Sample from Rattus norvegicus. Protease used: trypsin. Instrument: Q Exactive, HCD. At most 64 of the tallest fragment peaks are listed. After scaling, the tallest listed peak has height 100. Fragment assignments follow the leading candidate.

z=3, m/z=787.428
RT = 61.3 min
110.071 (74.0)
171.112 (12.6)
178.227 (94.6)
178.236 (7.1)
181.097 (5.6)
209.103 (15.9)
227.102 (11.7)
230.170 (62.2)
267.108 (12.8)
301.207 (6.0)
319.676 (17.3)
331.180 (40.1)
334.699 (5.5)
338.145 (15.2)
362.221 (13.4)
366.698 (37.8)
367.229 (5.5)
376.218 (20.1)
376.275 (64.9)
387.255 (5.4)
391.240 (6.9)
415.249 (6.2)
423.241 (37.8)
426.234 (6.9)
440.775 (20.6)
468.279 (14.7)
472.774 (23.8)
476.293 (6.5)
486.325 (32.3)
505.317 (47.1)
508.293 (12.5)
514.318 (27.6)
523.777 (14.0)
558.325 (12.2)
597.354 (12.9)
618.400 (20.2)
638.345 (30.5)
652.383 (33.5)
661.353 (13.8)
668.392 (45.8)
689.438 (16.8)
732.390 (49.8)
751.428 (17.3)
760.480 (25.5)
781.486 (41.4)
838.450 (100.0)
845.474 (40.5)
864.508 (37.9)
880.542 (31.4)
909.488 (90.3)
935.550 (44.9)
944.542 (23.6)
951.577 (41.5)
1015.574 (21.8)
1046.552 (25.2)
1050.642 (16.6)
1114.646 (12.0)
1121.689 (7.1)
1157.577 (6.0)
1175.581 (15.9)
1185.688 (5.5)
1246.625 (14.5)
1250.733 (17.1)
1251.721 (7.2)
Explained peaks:
| m/z | ion |
|---|---|
| 376.275 | y1 |
| 505.317 | y2 |
| 652.383 | y3 |
| 838.450 | y5 |
| 909.488 | y6 |
| 1046.552 | y7 |
| 523.777 | y7(2+) |
| 1175.581 | y8 |
| 1246.625 | y9 |
| 301.207 | b1 |
| 415.249 | b2 |
| 514.318 | b3 |
| 661.353 | b4 |
| 732.390 | b5 |
| 845.474 | b6 |
| 944.542 | b7 |
| 1015.574 | b8 |
| 1114.646 | b9 |
| 1185.688 | b10 |
| 1157.577 | y8-H2O |
| 597.354 | b4-CH4SO |
| 668.392 | b5-CH4SO |
| 880.542 | b7-CH4SO |
| 951.577 | b8-CH4SO |
| 1050.642 | b9-CH4SO |
| 1121.689 | b10-CH4SO |
| 1250.733 | b11-CH4SO |
| 387.255 | a2 |
| 486.325 | a3 |
| 171.112 | internal VA |
| 209.103 | internal HA |
| 267.108 | internal EH |
| 338.145 | internal AEH |
| 110.071 | Imm-H |
| 230.170 | intact tag |
Peptide: [+229.1629]-ANVM[+15.9949]ALVAVAEHAGEFEK[+229.1629] - very high
Chemical formula: C99[13C]8H172N24[15N]2O31S
Matched intensity: 61%
Backbone bonds with an ion: 16 of 17
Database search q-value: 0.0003
Stretches of unproven order: G14-E15
Probable second peptide in the scan: [+229.1629]-GHVDILAPTVQELAALEK[+229.1629] (3+), giving y3 618.400, b4 638.345, y4 689.438, b5 751.428, y5 760.480, b6 864.508, b7 935.550